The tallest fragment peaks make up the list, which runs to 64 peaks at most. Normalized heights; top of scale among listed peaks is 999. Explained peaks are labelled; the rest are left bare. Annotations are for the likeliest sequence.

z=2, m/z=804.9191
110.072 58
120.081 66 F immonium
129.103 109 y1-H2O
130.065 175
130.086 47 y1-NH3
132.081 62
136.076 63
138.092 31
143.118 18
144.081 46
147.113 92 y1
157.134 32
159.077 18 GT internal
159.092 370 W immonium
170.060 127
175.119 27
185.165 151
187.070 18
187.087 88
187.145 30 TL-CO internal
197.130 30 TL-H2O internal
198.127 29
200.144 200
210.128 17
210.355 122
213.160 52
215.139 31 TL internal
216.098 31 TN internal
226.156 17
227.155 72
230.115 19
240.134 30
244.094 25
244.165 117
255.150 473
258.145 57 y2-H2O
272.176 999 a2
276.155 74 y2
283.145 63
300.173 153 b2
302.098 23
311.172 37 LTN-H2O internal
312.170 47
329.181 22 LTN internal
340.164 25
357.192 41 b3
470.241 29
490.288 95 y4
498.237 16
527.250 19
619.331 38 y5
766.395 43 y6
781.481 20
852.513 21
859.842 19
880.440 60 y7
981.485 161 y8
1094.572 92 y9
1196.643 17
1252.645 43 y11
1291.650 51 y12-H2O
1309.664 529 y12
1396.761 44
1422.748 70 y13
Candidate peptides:
* WLGGTLTNFETIQ[+0.9840]K (confidence 0.99)
Modified residues: deamidation on Q13 | Calculated monoisotopic mass: 1607.8195 Da | Mass error: +2.6 ppm | Intensity explained: 58%

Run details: Derived from Bacillus subtilis subsp. subtilis str. 168. The sample was digested using trypsin. Tandem mass spectra were obtained on Q Exactive.